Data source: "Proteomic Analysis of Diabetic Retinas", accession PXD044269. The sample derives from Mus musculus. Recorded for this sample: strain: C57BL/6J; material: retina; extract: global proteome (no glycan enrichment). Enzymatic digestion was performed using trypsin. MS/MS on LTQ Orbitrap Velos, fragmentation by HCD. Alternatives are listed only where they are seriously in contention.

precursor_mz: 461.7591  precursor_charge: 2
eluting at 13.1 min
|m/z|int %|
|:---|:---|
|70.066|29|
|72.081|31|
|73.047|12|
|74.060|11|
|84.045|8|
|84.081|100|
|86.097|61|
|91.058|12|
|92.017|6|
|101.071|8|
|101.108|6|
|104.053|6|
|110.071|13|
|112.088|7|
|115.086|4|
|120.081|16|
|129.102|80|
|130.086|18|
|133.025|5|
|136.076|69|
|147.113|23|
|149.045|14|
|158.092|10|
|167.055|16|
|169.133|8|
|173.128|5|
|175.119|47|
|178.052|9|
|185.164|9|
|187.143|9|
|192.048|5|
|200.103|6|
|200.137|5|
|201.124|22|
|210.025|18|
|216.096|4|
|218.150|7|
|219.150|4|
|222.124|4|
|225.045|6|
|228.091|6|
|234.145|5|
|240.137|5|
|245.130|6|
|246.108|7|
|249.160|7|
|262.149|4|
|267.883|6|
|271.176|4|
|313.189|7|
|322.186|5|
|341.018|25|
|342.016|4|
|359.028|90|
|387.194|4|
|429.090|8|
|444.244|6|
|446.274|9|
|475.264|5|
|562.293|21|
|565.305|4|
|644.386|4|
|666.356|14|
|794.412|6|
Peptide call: KQTNYLR - 0.99
Calculated monoisotopic mass: 921.5032 Da
Precursor error: +0.5 ppm
Backbone bonds with an ion: 4 of 6
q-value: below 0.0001
Protein: Cytoplasmic dynein 1 heavy chain 1 (Dync1h1, Q9JHU4)
Taxon: Mus musculus
Order taken from the database: N4-L6
Peak identities:
175.119 → y1+
565.305 → y4+
666.356 → y5+
794.412 → y6+
158.092 → y1-NH3+
271.176 → y2-NH3+
240.137 → b2-NH3+
101.108 → a1+
74.060 → Imm-T
84.045 → Imm-Q-NH3
84.081 → Imm-K-NH3
86.097 → Imm-L/I
101.071 → Imm-Q
112.088 → Imm-R-NH3
136.076 → Imm-Y